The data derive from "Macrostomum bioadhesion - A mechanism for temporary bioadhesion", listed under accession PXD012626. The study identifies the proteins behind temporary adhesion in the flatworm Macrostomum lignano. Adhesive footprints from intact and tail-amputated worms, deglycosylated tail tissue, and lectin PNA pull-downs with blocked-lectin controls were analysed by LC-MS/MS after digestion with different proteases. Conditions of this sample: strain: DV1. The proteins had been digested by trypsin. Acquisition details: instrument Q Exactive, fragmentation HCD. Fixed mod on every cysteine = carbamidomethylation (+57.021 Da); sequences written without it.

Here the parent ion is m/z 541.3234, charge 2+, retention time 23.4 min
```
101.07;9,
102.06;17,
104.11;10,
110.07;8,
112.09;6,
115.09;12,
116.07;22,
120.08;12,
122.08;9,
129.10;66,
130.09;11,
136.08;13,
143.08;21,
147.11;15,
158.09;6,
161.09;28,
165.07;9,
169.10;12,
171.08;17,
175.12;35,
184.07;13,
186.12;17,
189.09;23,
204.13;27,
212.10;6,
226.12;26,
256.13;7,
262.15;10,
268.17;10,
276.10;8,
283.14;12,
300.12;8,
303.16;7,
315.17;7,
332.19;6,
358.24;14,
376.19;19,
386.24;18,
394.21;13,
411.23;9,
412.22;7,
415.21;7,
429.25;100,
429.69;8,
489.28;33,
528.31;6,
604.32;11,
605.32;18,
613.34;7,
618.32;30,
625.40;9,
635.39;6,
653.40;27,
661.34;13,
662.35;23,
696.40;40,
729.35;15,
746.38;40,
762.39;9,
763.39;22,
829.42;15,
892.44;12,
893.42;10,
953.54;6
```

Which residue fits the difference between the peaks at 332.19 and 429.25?
Measured gap 97.06 versus residue mass 97.05: a match to proline (P).

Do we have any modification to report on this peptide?
Nope.

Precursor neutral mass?
Multiplying (m/z − 1.00728) by 2 gives a neutral mass of 1080.632 Da.

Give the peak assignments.
y(1) +K 147.11
y(2) +G 204.13
y(3) +Q 332.19
y(4) +P 429.25
y(5) +V 528.31
y(7) +PA 696.40
y(10) +GSL 953.54
b(2) +KG 186.12
b(4) +SL 386.24
b(7) +PAV 653.40
y(1)-H2O 129.10
y(1)-NH3 130.09
y(3)-NH3 315.17
y(4)-H2O 411.23
y(4)-NH3 412.22
b(2)-NH3 169.10
b(3)-NH3 256.13
b(7)-H2O 635.39
a(4) 358.24
a(7) 625.40
internal PAV 268.17
internal PQG 283.14
immonium Q 101.07

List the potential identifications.
- KGSLPAVPQGK	0.99

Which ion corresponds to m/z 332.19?
Peak m/z 332.19 -> y(3): the last 3 residues (QGK), charge 1+.

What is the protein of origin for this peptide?
Histone H2A (A0A1I8IR38), residues 123 to 133.

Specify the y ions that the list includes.
y1, y2, y3, y4, y5, y7 and y10.